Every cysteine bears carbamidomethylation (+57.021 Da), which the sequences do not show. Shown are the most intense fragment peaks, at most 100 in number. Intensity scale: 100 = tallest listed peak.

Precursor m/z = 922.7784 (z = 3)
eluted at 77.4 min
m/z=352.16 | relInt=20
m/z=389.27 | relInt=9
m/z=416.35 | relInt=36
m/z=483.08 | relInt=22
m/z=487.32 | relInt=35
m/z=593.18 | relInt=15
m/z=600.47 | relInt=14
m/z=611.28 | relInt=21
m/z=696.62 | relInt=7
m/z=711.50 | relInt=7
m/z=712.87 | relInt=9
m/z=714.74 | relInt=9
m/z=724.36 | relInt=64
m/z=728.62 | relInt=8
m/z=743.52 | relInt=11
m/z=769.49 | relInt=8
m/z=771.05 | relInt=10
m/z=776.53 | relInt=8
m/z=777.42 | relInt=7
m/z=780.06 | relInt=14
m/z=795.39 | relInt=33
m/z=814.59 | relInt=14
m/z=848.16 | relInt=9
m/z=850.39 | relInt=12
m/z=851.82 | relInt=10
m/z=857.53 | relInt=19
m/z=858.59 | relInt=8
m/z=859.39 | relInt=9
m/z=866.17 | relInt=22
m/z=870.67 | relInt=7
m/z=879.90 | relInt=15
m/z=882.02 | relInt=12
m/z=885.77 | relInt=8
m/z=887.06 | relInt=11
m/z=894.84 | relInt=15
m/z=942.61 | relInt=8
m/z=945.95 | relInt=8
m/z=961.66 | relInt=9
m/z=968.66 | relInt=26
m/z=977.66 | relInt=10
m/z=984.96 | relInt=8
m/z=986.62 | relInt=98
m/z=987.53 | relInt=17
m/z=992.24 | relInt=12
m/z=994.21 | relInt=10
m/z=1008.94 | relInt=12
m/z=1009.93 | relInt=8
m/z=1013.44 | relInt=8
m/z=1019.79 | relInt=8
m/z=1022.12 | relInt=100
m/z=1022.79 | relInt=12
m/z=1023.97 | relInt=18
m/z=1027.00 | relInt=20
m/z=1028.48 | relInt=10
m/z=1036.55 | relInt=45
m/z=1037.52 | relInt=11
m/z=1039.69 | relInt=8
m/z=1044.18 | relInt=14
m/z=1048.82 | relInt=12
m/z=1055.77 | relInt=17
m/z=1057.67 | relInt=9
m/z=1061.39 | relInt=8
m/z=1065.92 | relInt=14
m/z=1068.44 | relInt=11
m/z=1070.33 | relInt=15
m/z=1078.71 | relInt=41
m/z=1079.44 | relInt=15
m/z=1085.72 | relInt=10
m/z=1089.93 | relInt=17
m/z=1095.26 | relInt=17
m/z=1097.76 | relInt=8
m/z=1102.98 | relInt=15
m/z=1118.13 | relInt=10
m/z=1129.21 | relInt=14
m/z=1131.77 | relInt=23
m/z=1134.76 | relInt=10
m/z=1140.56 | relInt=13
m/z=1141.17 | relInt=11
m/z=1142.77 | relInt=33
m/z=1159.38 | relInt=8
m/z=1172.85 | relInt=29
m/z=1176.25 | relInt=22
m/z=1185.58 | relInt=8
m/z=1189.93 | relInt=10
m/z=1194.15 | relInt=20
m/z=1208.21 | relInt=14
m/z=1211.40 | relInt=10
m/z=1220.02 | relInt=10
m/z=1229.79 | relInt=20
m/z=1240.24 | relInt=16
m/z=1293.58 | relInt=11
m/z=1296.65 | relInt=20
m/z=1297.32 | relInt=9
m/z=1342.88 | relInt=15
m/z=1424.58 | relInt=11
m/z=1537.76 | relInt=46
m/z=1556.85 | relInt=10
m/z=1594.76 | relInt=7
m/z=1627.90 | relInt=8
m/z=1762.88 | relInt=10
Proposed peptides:
- (+27.99)-YCMQLAQIQEMIGSVEEQLAQLR (confidence 90%)
Chemical formula: C117H192N32O39S3 | Explained intensity: 55% | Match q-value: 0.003 | Precursor neutral mass: 2765.313 Da | Order not fixed by the main ion series: Y1-C2, Q7-I8, Q9-E10, E17-Q18
Marked peaks: 416.35 is y3 | 487.32 is y4 | 600.47 is y5 | 857.53 is y7 | 986.62 is y8 | 1085.72 is y9 | 1172.85 is y10 | 1229.79 is y11 | 1342.88 is y12 | 866.17 is y15(2+) | 1022.12 is y18(2+) | 1078.71 is y19(2+) | 1142.77 is y20(2+) | 1208.21 is y21(2+) | 352.16 is b2 | 611.28 is b4 | 724.36 is b5 | 795.39 is b6 | 1036.55 is b8 | 1293.58 is b10 | 712.87 is b11(2+) | 1537.76 is b12 | 769.49 is b12(2+) | 1594.76 is b13 | 1140.56 is b19(2+) | 1176.25 is b20(2+) | 1240.24 is b21(2+) | 1296.65 is b22(2+) | 711.50 is y6-17 | 1762.88 is b15-18 | 882.02 is b15-18(2+) | 1131.77 is b19-18(2+) | 728.62 is y6 or y13-18(2+) | 858.59 is y7 M+1 | 987.53 is y8 M+1 | 1037.52 is b8 M+1

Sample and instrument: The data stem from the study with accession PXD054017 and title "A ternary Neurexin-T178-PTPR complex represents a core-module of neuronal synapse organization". Species in the dataset: Mus musculus and Rattus norvegicus. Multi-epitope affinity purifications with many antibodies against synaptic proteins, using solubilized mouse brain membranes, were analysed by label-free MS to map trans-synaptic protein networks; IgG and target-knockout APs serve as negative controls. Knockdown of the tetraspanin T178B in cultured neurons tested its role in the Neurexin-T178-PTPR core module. Sample conditions: material: brain membrane fraction; genotype: HA-NLGN1 knock-in; treatment: affinity purification with anti-HA-NLGN1; method: Orbitrap Elite, CID top10. Proteins were digested with trypsin. The fragment scans are low resolution (about ±0.5 m/z).